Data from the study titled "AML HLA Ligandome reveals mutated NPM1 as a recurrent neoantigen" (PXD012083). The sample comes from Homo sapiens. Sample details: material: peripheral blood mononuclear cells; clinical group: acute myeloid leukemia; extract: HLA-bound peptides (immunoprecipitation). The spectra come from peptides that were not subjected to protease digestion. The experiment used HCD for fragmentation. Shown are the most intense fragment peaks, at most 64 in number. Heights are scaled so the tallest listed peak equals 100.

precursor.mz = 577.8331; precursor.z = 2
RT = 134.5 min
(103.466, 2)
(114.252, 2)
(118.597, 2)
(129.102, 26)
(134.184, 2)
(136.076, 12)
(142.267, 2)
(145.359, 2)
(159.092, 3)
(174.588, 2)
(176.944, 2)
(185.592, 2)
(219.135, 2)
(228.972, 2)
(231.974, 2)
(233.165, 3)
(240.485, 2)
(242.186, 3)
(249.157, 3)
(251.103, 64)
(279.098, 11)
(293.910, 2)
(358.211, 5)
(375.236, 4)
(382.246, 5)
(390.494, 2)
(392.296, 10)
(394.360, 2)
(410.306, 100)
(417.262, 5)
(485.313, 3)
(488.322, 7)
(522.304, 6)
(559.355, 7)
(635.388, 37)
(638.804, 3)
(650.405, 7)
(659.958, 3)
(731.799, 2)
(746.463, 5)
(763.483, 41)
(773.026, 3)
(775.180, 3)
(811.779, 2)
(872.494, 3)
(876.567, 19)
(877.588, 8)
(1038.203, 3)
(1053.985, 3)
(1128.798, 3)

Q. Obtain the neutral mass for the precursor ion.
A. Multiplying (m/z − 1.00728) by 2 gives a neutral mass of 1153.652 Da.

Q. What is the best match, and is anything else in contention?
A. DYIKFLRSI
Match confidence: 0.99

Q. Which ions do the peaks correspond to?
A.
- imm(Y), 136.08
- y2, 219.14
- int. IK, 242.19
- a2, 251.10
- b2, 279.10
- y3-NH3, 358.21
- y3, 375.24
- y6++, 382.25
- int. FLR, 417.26
- y4, 488.32
- y5, 635.39
- y6-NH3, 746.46
- y6, 763.48
- y7, 876.57

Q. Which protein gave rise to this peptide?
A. Histone deacetylase 1 (HDAC1, Q13547), residues 71 to 79.

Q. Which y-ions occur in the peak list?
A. y2, y3, y4, y5, y6 and y7.

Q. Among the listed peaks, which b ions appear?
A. b2.